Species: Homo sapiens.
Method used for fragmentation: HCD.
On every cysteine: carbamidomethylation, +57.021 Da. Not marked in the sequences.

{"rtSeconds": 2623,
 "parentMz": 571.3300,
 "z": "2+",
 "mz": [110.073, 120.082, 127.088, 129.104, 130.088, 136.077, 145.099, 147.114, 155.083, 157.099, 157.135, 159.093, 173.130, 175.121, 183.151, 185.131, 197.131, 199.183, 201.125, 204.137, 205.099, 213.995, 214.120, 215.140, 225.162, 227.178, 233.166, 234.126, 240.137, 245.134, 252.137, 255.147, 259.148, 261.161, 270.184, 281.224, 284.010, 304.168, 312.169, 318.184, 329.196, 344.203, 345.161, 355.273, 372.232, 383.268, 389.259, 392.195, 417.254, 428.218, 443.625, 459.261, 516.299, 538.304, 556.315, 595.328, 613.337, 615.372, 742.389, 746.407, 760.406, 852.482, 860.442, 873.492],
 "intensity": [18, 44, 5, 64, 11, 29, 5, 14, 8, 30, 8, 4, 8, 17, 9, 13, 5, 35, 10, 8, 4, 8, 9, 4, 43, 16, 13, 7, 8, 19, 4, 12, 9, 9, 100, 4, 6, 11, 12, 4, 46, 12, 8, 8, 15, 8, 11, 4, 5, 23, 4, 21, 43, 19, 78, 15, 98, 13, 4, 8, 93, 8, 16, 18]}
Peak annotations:
147.11: y1 +K
204.14: y2 +G
459.26: y5 +PGT
556.32: y6 +P
613.34: y7 +G
760.41: y8 +F
873.49: y9 +L
129.10: y1-H2O
130.09: y1-NH3
538.30: y6-H2O
595.33: y7-H2O
742.39: y8-H2O
252.14: internal-GPP
318.18: internal-LFG
120.08: imm. F
Suggested sequence: [Acetyl]-ILLFGPPGTGK
Confidence: 0.90
Elemental formula: C55H88N12O14 | Mass error: -7.7 ppm | Neutral mass: 1140.645 Da